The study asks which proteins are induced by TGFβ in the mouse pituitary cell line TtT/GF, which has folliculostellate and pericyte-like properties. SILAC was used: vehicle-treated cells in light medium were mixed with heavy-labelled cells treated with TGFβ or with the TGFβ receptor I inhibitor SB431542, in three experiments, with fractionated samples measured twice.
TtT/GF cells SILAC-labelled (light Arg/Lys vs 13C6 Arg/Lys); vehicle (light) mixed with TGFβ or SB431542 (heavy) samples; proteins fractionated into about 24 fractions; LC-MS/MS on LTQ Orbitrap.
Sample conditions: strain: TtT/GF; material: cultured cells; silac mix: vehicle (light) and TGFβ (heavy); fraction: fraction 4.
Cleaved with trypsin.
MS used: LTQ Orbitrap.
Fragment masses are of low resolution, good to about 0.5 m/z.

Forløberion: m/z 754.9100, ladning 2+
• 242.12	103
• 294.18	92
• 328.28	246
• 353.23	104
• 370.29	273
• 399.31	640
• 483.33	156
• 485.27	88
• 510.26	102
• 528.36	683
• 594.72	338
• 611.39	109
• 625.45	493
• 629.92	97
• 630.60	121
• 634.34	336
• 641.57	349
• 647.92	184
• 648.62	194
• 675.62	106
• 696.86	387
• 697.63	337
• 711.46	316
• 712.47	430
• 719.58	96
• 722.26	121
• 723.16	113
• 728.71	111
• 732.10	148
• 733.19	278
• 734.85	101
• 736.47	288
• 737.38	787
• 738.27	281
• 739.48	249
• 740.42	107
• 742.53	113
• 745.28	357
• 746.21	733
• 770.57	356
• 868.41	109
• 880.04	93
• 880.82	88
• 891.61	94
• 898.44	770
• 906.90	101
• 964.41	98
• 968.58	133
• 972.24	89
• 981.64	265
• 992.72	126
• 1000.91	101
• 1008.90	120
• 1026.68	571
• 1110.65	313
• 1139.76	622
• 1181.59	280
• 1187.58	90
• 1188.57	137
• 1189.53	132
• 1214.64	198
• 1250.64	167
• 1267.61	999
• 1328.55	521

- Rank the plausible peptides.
  LQQLQQELEAFR[Label:13C(6)]
Chance of being right: 99%

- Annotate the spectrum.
  1267.61 → y10
898.44 → y7
746.21 → precursor-H2O^2
528.36 → y4
399.31 → y3
1139.76 → y9
1026.68 → y8
1328.55 → b11
770.57 → y6
641.57 → y5
634.34 → y10^2
1110.65 → b9
1181.59 → b10
370.29 → b3
981.64 → b8
328.28 → y2
1250.64 → y10-NH3
483.33 → b4
868.41 → b7
611.39 → b5
353.23 → b3-NH3
242.12 → b2
510.26 → y4-H2O

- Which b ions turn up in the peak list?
  b2, b3, b4, b5, b7, b8, b9, b10 and b11.

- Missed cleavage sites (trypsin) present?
  Zero.

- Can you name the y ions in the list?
  y2, y3, y4, y5, y6, y7, y8, y9 and y10.

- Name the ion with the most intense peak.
  The ion at m/z 1267.61 is y10, corresponding to the last 10 residues (QLQQELEAFR), charge 1+.